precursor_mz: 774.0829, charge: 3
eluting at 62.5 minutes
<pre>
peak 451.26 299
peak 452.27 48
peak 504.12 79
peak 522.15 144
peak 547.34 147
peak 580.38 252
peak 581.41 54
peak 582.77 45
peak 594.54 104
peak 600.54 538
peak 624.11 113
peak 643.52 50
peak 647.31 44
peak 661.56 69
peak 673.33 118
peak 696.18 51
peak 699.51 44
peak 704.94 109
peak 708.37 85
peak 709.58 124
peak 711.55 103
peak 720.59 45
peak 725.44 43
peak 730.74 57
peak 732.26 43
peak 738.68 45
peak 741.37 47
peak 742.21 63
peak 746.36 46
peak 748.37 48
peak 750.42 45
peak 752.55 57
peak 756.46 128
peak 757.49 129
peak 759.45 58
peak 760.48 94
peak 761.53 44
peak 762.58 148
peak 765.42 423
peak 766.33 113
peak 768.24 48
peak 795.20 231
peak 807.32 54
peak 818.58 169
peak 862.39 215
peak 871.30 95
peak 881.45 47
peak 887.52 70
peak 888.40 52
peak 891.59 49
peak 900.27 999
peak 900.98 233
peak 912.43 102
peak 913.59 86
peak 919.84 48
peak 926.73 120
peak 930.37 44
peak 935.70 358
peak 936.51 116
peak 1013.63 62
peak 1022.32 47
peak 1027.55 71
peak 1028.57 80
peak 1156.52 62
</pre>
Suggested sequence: STDFAPIK[TMTpro]EDFGQEK[TMTpro] (99%)
Chemical formula: C92[13C]14H164N20[15N]4O33; Theoretical neutral mass: 2319.2244 Da; Error: +1.1 ppm; Explained intensity: 61%; Bonds covered: 12 of 14; Source protein: Microtubule-associated protein 1B (MAP1B, P46821); Position in protein: 1462-1476; Measured neutral mass: 2319.227 Da; Residues whose order the peaks leave open: S1-T2, P6-I7
Labelled peaks:
y(1)	451.26
y(1) isotope	452.27
b(5)	522.15
y(2)	580.38
y(2) isotope	581.41
b(8)++	582.77
y(10)+++	600.54
y(11)+++	624.11
b(9)++	647.31
y(12)+++	673.33
b(10)++	704.94
y(3)	708.37
y(13)+++	711.55
b(7)	732.26
y(4)-NH3	748.37
y(4)	765.42
y(4) isotope	766.33
y(8)++	795.20
b(13)-NH3++ or b(13)-H2O++	862.39
b(13)++	871.30
y(10)++	900.27
y(5)	912.43
y(11)++ or b(14)++	935.70
y(6)	1027.55
y(7)	1156.52

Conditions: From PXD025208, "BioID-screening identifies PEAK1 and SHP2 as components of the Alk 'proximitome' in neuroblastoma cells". The sample was sourced from Homo sapiens. Experimental condition: strain: neuroblastoma cell line expressing inducible ALK-BirA*; material: cells; extract: streptavidin pull-down of biotinylated proteins. The digesting enzyme was trypsin. Run on Orbitrap Fusion Lumos, fragmented with CID. Expect fragment mass errors of up to 0.5 m/z.